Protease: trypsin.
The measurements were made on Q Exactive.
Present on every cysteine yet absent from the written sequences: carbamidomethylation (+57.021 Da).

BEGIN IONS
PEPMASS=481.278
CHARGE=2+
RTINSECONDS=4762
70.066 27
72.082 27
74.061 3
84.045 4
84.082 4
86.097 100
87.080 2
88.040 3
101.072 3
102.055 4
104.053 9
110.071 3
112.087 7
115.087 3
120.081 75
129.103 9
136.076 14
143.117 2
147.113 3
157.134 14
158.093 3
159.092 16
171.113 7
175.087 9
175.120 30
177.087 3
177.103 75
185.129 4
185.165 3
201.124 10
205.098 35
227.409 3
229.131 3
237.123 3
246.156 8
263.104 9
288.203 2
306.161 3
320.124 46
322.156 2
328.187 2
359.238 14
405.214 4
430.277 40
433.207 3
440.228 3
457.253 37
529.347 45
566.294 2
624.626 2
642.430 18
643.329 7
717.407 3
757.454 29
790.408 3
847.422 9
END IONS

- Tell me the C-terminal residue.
  It is arginine (R).

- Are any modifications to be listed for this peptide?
  No.

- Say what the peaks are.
    72.082 immonium V
  86.097 immonium L/I
  88.040 immonium D
  112.087 immonium R-NH3
  120.081 immonium F
  143.117 int. VA-CO
  157.134 int. AI-CO
  158.093 y1-NH3
  171.113 int. VA
  175.120 y1
  177.103 a2
  185.129 int. AI
  205.098 b2
  229.131 y2-NH3
  246.156 y2
  263.104 int. FD
  320.124 b3
  328.187 int. DLV
  359.238 y3
  405.214 a4
  430.277 y4
  433.207 b4
  529.347 y5
  642.430 y6
  757.454 y7

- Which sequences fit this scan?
  * GFDLVAIAR 0.99